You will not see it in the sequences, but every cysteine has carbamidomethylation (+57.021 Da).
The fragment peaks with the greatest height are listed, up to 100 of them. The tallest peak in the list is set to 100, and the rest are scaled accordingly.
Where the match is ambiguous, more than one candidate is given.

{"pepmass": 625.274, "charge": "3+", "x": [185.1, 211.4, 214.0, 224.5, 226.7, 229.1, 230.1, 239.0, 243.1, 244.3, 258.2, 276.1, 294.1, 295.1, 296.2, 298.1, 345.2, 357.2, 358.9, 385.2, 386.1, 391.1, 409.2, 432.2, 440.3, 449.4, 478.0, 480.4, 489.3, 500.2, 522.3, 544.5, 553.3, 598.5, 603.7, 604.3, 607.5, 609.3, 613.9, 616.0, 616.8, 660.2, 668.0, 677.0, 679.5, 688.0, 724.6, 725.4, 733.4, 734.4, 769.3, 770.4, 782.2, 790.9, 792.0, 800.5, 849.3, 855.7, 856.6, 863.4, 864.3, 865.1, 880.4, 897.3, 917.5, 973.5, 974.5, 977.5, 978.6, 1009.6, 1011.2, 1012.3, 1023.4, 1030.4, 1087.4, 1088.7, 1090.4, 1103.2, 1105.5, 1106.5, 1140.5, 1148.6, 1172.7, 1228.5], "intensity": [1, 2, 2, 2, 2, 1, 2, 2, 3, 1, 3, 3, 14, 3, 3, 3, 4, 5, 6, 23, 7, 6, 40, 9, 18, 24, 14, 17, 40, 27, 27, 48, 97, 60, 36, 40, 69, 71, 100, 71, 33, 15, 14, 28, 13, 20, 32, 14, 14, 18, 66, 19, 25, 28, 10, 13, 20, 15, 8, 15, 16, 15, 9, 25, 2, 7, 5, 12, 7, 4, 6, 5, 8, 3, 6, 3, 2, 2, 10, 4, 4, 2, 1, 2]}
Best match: TRELSM(+15.99)ENQCSLDM(+15.99)K
Confidence in the match: 99%
Alternatives: -
Chemical formula: C72H124N22O30S3
Monoisotopic mass: 1872.8016 Da
Matched intensity: 49%
From protein: Roquin-1 (RC3H1, Q5TC82)
Residues: 1040-1054
Organism: Homo sapiens
Measured neutral mass: 1872.800 Da
Residues whose order the peaks leave open: T1-R2, E3-L4, S5-M6
Assigned peaks: {"b(9)(2+)": 553.3, "y(5)": 609.3, "y(6)": 769.3, "b(8)(2+)": 489.3, "y(3)": 409.2, "b(13)(2+)": 790.9, "b(11)(2+)": 677.0, "b(4)": 500.2, "y(4)": 522.3, "y(7)": 897.3, "y(7)(2+)": 449.4, "y(6)(2+)": 385.2, "y(11)(2+)": 688.0, "y(6) 13C": 770.4, "y(7)-18(2+)": 440.3, "b(6)": 734.4, "b(8)-18(2+)": 480.4, "b(14)(2+)": 864.3, "b(7)": 863.4, "b(11)-18(2+)": 668.0, "b(12)(2+)": 733.4, "y(2)": 294.1, "b(8)": 977.5, "b(9)": 1105.5, "b(7)(2+)": 432.2, "b(8) 13C": 978.6, "y(3)-18": 391.1, "b(9)-18": 1087.4, "y(9)": 1140.5, "b(9) 13C": 1106.5, "y(2)-18": 276.1, "b(2)": 258.2, "a(2)": 230.1}

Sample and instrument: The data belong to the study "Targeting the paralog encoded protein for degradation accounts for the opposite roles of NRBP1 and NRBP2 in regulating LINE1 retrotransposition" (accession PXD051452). The sample was taken from Homo sapiens. Conditions of this sample: strain: MCF-7; material: cells; extract: immunoprecipitate, in-gel trypsin digest. Peptides were generated by digestion with trypsin. Fragments were measured at unit resolution, so match them within 0.5 m/z.